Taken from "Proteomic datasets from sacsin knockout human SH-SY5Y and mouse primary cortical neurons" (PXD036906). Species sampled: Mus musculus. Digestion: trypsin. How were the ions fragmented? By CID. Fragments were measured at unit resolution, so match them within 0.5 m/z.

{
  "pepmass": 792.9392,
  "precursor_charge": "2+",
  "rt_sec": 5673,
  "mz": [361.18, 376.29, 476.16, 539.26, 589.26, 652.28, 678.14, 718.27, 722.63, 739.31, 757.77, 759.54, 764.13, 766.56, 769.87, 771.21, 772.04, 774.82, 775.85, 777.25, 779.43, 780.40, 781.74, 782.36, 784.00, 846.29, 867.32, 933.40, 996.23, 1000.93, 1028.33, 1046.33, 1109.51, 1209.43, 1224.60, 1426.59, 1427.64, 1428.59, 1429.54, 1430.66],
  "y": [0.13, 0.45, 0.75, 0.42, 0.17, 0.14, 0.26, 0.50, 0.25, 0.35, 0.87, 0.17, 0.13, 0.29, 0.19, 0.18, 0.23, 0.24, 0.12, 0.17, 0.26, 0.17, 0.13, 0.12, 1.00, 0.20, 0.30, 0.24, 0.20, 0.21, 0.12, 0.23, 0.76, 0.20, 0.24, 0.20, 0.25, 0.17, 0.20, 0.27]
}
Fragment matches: 361.18 -> b1, 376.29 -> y1, 476.16 -> b2, 539.26 -> y2, 589.26 -> b3, 652.28 -> y3, 718.27 -> b4, 739.31 -> y4, 784.00 -> precursor-18^2, 846.29 -> b5, 867.32 -> y5, 933.40 -> b6, 1028.33 -> b7-18, 1046.33 -> b7, 1109.51 -> y7, 1209.43 -> b8, 1224.60 -> y8
Putative peptide: [TMT6plex]-MDLEQSLYK[TMT6plex], probability 99%
PTMs: a TMT 6/10/11-plex tag on the N-terminus and a TMT 6/10/11-plex tag on K9 | Monoisotopic mass: 1583.8635 Da | Mass error: +0.2 ppm | Explained intensity: 54% | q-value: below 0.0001 | From protein: SWI/SNF-related matrix-associated actin-dependent regulator of chromatin subfamily A member 1 (Smarca1, Q6PGB8) | Observed mass: 1583.864 Da | Stretches of unproven order: none